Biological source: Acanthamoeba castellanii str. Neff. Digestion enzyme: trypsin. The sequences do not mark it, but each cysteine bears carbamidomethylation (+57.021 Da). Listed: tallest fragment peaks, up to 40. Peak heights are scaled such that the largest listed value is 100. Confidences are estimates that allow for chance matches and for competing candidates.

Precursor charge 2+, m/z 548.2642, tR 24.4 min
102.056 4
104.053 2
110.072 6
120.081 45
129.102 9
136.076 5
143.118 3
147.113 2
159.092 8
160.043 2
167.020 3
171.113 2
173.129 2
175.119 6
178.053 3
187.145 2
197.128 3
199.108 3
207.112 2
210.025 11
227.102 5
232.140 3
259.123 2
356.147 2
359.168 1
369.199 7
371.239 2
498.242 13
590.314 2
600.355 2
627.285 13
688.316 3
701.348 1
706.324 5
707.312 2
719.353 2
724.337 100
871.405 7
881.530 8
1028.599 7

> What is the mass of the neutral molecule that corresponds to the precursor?
The value is 1094.514 Da, the product of (m/z − 1.00728) and 2.

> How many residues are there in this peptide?
Length: 9 residues.

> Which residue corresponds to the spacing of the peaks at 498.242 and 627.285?
The gap comes to 129.043. The residue that fits is glutamate (E), residue mass 129.043.

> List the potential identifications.
[-17.0265]-QLFPEEHGR [99%]

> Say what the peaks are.
102.056	imm(E)
110.072	imm(H)
120.081	imm(F)
175.119	y1
197.128	a2
199.108	int PE-CO
207.112	b2-H2O
227.102	int PE
232.140	y2
356.147	int PEE
369.199	y3
498.242	y4
627.285	y5
706.324	y6-H2O
707.312	y6-NH3
724.337	y6
871.405	y7

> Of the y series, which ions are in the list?
y1, y2, y3, y4, y5, y6 and y7.

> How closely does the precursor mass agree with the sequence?
Using the theoretical m/z of 548.2645, one obtains an error of -0.6 ppm.

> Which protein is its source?
CBS domain containing protein (ACA1_273500, L8GG64), residues 20 to 28.